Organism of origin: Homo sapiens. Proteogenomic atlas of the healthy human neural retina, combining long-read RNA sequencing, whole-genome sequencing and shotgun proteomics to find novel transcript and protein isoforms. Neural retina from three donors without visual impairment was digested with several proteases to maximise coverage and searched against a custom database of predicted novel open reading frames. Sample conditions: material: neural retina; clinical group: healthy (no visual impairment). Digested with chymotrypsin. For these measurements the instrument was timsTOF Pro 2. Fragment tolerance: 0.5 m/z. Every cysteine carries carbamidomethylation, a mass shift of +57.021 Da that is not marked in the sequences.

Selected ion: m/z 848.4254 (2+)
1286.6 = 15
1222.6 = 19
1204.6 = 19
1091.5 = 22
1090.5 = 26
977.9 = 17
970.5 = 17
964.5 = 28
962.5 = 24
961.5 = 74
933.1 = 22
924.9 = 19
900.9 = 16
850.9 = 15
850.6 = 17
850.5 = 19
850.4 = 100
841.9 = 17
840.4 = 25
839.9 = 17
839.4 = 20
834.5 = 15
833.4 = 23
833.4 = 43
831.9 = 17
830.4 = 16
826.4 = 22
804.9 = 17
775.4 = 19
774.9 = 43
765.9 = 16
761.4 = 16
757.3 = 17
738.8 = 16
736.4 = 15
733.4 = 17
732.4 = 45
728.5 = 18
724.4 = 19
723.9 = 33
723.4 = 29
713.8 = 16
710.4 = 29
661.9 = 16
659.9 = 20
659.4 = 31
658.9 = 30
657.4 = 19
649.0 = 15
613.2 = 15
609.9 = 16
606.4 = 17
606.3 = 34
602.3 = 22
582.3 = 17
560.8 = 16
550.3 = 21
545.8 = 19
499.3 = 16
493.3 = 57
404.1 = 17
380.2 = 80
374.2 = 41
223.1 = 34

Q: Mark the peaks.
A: 223.1 is a2 | 374.2 is y3 | 380.2 is b3 | 493.3 is b4 | 545.8 is y9(2+) | 606.3 is b5 | 658.9 is y11(2+) | 723.4 is y12(2+) | 732.4 is y6 | 733.4 is y6 M+1 | 774.9 is b13(2+) | 804.9 is y13(2+) | 833.4 is y7 | 839.4 is precursor-H2O(2+) | 961.5 is y8 | 962.5 is y8 M+1 | 964.5 is b8 | 1090.5 is y9 | 1091.5 is y9 M+1 | 1204.6 is b10-NH3

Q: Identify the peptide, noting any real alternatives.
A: SYEIIEKTTRTPEE
Posterior probability: 99%

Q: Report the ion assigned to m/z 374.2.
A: m/z 374.2 is identified as y3, representing the last 3 residues (PEE), charge 1+.

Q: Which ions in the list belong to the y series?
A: y3, y6, y7, y8, y9, y11, y12 and y13.

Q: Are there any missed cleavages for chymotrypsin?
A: 1; cleavage was missed after Y2.

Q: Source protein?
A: Microtubule-associated protein 1B (MAP1B, P46821), residues 1939 to 1952.